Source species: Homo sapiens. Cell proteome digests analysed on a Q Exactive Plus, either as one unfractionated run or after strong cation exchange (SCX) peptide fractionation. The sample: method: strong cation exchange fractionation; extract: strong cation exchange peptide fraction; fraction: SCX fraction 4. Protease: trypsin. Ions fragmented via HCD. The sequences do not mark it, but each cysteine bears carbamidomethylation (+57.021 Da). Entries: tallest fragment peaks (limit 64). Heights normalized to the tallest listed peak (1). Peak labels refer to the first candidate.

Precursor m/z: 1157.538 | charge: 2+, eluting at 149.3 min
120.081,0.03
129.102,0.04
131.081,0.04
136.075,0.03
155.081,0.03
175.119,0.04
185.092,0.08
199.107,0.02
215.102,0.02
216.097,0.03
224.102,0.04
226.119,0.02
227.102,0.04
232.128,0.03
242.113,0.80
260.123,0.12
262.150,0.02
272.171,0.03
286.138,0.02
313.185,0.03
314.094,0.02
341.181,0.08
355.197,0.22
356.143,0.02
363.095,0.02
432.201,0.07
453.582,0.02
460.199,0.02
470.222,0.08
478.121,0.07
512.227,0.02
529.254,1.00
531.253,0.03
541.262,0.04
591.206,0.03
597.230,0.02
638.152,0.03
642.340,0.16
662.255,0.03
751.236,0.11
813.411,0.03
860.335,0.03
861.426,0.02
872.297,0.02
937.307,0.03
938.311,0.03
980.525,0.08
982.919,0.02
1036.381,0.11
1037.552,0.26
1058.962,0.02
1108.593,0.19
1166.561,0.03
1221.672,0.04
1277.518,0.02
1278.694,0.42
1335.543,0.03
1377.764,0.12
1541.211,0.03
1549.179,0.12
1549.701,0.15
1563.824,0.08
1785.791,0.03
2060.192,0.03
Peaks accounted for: y1 = 175.119; y3 = 432.201; y4 = 529.254; y5 = 642.340; y8 = 980.525; y9 = 1037.552; y10 = 1108.593; y11 = 1221.672; y12 = 1278.694; y13 = 1377.764; y14 = 1563.824; b3 = 363.095; b4 = 478.121; b5 = 638.152; b6 = 751.236; b7 = 937.307; b8 = 1036.381; b11 = 1277.518; y4-NH3 = 512.227; int GP = 155.081; int PQ = 226.119; int CLW = 460.199; b7 isotope = 938.311
ID: CDSDCLWVGLAGPQILPPCR
Match confidence: confident, 99%
Explained intensity: 54%
Protein: DNA damage-binding protein 2 (DDB2, Q92466)
Position in protein: 48-67
Species: Homo sapiens
Observed mass: 2313.061 Da